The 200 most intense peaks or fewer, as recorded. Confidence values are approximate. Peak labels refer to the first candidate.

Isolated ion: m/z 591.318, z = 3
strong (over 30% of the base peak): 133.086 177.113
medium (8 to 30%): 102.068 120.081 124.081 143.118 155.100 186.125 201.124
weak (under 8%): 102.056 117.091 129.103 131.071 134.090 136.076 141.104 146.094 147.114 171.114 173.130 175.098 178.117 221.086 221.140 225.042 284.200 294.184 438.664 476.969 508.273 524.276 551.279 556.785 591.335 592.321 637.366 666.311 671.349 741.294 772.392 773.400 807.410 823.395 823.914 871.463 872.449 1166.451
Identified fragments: {"120.081": "F immonium", "129.103": "y1-H2O+", "136.076": "Y immonium", "143.118": "a2+", "147.114": "y1+", "171.114": "b2+", "284.200": "b3+", "294.184": "y2+", "508.273": "y4+", "671.349": "y5+", "772.392": "y6+", "773.400": "y6+ 13C", "871.463": "y7+"}
Putative peptide: GILMTASQVVTYDVFK, near certain, 99%
PTMs: none
Elemental formula: C81H130N18O24S
Matched intensity: 22%
Bond coverage: 8 of 15
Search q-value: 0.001
Species: Saccharomyces cerevisiae
Order not fixed by the main ion series: G1-I2, M4-V9, D13-V14

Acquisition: organism=Saccharomyces cerevisiae. The sample: material: mitochondria; genotype: wild type; method: Orbitrap Exploris 480, DDA positive mode. Cleavage enzyme: trypsin. Ion dissociation was performed by HCD.